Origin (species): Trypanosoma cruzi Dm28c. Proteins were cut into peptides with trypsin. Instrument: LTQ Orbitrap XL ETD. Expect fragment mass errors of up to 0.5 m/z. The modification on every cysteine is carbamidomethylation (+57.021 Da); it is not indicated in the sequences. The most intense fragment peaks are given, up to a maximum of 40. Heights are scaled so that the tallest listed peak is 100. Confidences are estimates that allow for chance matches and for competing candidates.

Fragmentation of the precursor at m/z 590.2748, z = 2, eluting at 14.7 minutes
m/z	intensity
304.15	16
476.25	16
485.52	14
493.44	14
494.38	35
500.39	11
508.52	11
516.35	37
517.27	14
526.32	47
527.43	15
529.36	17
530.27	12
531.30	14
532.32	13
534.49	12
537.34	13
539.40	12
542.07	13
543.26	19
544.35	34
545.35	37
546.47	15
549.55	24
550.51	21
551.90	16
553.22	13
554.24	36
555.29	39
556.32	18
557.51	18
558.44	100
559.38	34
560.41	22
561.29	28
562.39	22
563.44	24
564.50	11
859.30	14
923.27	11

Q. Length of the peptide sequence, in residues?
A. The peptide is 9 residues long.

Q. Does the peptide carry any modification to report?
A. Yes, this peptide has oxidation on M6.

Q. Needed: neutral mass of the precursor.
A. The calculation (m/z − 1.00728) × 2 returns 1178.535 Da.

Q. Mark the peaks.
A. 304.15 = y2, 923.27 = y7, 526.32 = y8²⁺, 859.30 = b7-NH3

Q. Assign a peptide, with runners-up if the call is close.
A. KKNNDM[Oxidation]EER (confidence 0.95)

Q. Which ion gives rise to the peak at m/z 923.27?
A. It is y7 at m/z 923.27: the last 7 residues (NNDMEER), charge 1+.

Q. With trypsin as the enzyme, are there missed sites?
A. 2, located after K1 and K2.

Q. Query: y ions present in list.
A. y2, y7 and y8.